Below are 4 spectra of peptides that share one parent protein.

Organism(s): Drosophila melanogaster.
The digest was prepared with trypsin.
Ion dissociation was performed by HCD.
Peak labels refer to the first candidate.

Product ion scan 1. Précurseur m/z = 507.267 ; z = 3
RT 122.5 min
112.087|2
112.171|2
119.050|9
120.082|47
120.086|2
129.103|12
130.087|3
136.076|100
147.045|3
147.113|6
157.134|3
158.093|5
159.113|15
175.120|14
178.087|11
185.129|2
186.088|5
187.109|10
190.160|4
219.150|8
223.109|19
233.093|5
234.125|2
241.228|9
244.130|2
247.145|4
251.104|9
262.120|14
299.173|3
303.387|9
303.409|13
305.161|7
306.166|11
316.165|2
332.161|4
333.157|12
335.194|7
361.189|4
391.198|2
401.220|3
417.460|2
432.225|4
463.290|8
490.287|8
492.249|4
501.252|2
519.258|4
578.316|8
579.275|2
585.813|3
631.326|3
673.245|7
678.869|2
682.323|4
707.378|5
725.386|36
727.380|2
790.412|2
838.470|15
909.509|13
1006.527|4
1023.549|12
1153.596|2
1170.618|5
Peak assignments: 120.082 immonium F; 129.103 y1-H2O; 130.087 y1-NH3; 136.076 immonium Y; 147.113 y1; 157.134 internal AI-CO; 158.093 internal NA-CO; 159.113 internal SV-CO; 185.129 internal AI; 186.088 internal NA; 187.109 internal SV; 219.150 internal VF-CO; 223.109 a2; 233.093 b2-H2O; 234.125 internal FN-CO; 244.130 internal DK; 247.145 internal VF; 251.104 b2; 262.120 internal FN; 299.173 internal NAI; 332.161 b3-H2O; 333.157 internal FNA; 335.194 y3; 361.189 internal VFN; 391.198 internal FDK; 432.225 internal VFNA; 463.290 y4; 492.249 internal FDKT; 578.316 y5; 585.813 y10^2; 678.869 y12^2; 682.323 b6; 707.378 y6-H2O; 725.386 y6; 838.470 y7; 909.509 y8; 1006.527 y9-NH3; 1023.549 y9; 1153.596 y10-NH3; 1170.618 y10
Best candidate: YSVFNAIFDKTSK
Est. probability: 0.99
Other possibilities: none found

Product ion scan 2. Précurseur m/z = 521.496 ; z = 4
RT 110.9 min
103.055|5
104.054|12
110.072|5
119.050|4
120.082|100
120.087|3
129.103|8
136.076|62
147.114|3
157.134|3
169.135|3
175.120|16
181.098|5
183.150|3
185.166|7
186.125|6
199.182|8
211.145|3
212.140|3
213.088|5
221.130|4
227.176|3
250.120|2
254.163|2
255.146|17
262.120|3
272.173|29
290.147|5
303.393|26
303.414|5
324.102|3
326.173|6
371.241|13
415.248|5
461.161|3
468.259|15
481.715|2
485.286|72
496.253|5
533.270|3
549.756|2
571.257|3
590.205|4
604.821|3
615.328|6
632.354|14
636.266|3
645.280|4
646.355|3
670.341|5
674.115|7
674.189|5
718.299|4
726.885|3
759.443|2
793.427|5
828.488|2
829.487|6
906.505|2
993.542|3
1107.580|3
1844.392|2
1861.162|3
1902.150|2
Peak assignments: 104.054 immonium M; 110.072 immonium H; 120.082 immonium F; 136.076 immonium Y; 175.120 y1; 186.125 y3^2; 213.088 internal PD; 254.163 y2-H2O; 255.146 y2-NH3; 262.120 internal FN; 272.173 y2; 324.102 b2; 326.173 internal PDL; 371.241 y3; 461.161 b3; 468.259 y4-NH3; 485.286 y4; 571.257 internal PDLMN; 590.205 b4; 615.328 y5-NH3; 632.354 y5; 636.266 b10-NH3^2; 718.299 b5
Best candidate: YC[+57.0215]HEKPDLMNYFNVPR
Est. probability: 0.99
Other possibilities: none found

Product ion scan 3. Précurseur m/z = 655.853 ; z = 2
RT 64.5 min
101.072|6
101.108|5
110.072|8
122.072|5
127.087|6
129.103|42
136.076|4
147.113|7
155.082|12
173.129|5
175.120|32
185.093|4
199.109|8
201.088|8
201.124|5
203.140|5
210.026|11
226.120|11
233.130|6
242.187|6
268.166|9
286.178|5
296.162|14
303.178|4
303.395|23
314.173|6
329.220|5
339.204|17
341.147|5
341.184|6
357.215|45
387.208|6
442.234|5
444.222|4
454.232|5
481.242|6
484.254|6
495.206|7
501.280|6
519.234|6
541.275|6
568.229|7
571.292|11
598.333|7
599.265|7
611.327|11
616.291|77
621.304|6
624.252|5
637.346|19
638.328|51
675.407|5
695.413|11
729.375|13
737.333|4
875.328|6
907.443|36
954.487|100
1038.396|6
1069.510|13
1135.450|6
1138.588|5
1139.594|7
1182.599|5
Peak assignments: 101.072 immonium Q; 101.108 a1; 175.120 y1; 185.093 internal PS; 226.120 internal PQ; 242.187 b2; 329.220 a3; 339.204 b3-H2O; 341.147 internal DPQ; 357.215 b3; 454.232 internal LDPQ; 519.234 y4; 599.265 y5-NH3; 616.291 y5; 695.413 b6; 729.375 y6; 954.487 y8; 1069.510 y9; 1182.599 y10
Best candidate: KLDPQLPPSC[+57.0215]R
Est. probability: 0.99
Other possibilities: none found

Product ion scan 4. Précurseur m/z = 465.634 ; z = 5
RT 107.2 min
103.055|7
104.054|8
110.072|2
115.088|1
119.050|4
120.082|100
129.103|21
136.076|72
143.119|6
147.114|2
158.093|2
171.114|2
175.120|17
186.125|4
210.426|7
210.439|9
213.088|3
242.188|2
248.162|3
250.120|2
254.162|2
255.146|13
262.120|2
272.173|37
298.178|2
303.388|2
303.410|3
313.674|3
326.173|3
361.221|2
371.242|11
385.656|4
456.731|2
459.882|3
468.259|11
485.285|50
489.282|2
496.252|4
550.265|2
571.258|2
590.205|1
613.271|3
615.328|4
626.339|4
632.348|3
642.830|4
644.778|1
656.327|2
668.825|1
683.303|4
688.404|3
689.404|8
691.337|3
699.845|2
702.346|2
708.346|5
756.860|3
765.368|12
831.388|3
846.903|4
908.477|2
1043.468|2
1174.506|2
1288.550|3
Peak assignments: 104.054 immonium M; 110.072 immonium H; 120.082 immonium F; 136.076 immonium Y; 158.093 y1-NH3; 175.120 y1; 186.125 y3^2; 213.088 internal PD; 242.188 b2; 254.162 y2-H2O; 255.146 y2-NH3; 262.120 internal FN; 272.173 y2; 326.173 internal PDL; 371.242 y3; 468.259 y4-NH3; 485.285 y4; 571.258 internal PDLMN; 590.205 internal YC[+57.0215]HE; 615.328 y5-NH3; 632.348 y5; 642.830 b10^2; 702.346 b5; 708.346 b11^2; 756.860 b12-NH3^2; 765.368 b12^2; 831.388 b6; 846.903 b13^2
Best candidate: IKYC[+57.0215]HEKPDLMNYFNVPR
Est. probability: 0.98
Other possibilities: none found

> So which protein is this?
NADH dehydrogenase [ubiquinone] 1 alpha subcomplex subunit 10, mitochondrial (ND-42, P91929).

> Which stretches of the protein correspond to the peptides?
YSVFNAIFDKTSK (64-76), KLDPQLPPSCR (130-140), IKYCHEKPDLMNYFNVPR (337-354), YCHEKPDLMNYFNVPR (339-354).

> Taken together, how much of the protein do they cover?
They cover 42 of 407 residues (10%).